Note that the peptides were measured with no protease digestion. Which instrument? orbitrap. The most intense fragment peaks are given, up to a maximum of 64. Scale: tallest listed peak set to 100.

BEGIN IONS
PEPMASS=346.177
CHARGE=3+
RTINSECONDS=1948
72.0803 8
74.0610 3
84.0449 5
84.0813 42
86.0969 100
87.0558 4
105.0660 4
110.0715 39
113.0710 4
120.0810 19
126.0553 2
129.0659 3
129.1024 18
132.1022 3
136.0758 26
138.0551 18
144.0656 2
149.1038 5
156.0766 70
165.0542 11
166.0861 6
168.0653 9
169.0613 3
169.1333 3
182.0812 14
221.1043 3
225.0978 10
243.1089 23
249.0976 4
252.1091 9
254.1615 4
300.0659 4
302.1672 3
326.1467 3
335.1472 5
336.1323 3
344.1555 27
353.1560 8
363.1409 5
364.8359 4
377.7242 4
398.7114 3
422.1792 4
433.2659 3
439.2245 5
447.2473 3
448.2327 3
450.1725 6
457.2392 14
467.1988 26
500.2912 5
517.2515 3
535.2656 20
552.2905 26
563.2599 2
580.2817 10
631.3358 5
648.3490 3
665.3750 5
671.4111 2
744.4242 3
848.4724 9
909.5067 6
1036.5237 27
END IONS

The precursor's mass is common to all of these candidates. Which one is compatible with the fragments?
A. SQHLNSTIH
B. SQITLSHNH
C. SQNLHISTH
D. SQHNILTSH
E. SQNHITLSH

SQHNILTSH, labeled D.

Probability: 99%
Assigned peaks: 74.06 = immonium T, 84.04 = immonium Q-17, 86.10 = immonium L/I, 87.06 = immonium N, 110.07 = immonium H, 156.08 = y1, 225.10 = y2-18, 243.11 = y2, 252.11 = int(HN), 326.15 = y3-18, 335.15 = b3-18, 336.13 = b3-17, 344.16 = y3, 353.16 = b3, 439.22 = y4-18, 450.17 = b4-17, 457.24 = y4, 467.20 = b4, 552.29 = a5, 563.26 = b5-17, 580.28 = b5